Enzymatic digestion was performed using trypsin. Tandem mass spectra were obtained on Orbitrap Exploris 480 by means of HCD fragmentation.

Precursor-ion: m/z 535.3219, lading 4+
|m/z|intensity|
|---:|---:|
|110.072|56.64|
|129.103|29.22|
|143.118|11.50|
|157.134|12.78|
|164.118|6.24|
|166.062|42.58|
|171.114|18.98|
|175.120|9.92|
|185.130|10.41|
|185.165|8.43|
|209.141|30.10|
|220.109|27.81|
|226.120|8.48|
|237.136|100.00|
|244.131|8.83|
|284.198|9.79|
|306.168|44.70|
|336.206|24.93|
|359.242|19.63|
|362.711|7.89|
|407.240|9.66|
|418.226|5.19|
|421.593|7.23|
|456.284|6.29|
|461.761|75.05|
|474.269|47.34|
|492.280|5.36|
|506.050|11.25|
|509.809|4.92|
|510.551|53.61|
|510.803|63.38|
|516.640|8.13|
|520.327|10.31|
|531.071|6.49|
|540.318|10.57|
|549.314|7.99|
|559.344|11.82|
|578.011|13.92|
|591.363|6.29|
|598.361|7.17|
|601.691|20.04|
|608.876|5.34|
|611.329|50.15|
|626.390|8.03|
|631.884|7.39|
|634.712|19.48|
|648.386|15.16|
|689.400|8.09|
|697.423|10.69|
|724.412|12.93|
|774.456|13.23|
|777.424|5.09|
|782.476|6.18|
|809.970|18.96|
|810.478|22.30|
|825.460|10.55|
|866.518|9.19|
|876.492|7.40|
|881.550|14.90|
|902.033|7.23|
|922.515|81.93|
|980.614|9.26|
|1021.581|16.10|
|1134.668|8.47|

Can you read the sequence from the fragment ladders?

For precursor m/z 535.3219 and charge 4+: neutral mass 2137.258 Da.

y-ion ladder, read starting at the C-terminus, from H2O plus a proton (19.018):
y1 175.120: +156.102 = R
y3 359.242: +184.122 = perhaps A + L/I (order unknown)
y4 474.269: +115.027 = D
y5 611.329: +137.060 = H
y6 724.412: +113.083 = L/I
y7 825.460: +101.048 = T
y8 922.515: +97.055 = P
y9 1021.581: +99.066 = V
y10 1134.668: +113.087 = L/I
What is left from the last y ion to MH+: 1003.60 = an unassigned stretch

The b series goes from the N-terminus, and its starting value is a proton (1.007):
b2 237.136: +236.129 = perhaps H + V (order unknown)
b3 336.206: +99.070 = V
b4 407.240: +71.034 = A
b5 520.327: +113.087 = L/I
b6 591.363: +71.036 = A
b7 648.386: +57.023 = G
b9 876.492: +228.106 = perhaps D + L/I, or E + V, or M + P (order unknown)

The complement of y 1134.668 lies 128.11 from b 876.492: K

Result: {236.129}VALAG{228.106}KLVPTLHD{184.122}R, incomplete where a mass is shown. Leu and Ile weigh the same, so both are written L.

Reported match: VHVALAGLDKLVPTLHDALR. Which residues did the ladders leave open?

236.129 Da is VH, whose residues add up to 236.127.
228.106 Da is LD, whose residues add up to 228.111.
184.122 Da is AL, whose residues add up to 184.121.
The peptide's calculated mass is 2137.237 Da.

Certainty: 99%
Peak labels: {"H immonium": 110.07, "internal-VA-28": 143.12, "internal-AL-28": 157.13, "internal-VA": 171.11, "y1": 175.12, "internal-AL": 185.13, "a2": 209.14, "b2": 237.14, "internal-DK": 244.13, "internal-VAL": 284.20, "y5^2+": 306.17, "b3": 336.21, "y3": 359.24, "y6^2+": 362.71, "b4": 407.24, "y11^3+": 421.59, "internal-DKLV": 456.28, "y8^2+": 461.76, "y4": 474.27, "y19^4+": 510.55, "y19^4+ isotope": 510.80, "y14^3+": 516.64, "b5": 520.33, "y15^3+": 540.32, "b11^2+": 559.34, "y16^3+": 578.01, "b6": 591.36, "y17^3+": 601.69, "b12^2+": 608.88, "y5": 611.33, "y11^2+": 631.88, "y18^3+": 634.71, "b7": 648.39, "y12^2+": 689.40, "y6": 724.41, "y14^2+": 774.46, "y15^2+": 809.97, "y15^2+ isotope": 810.48, "y7": 825.46, "y16^2+": 866.52, "b9": 876.49, "y17^2+": 902.03, "y8": 922.52, "y9": 1021.58, "y10": 1134.67}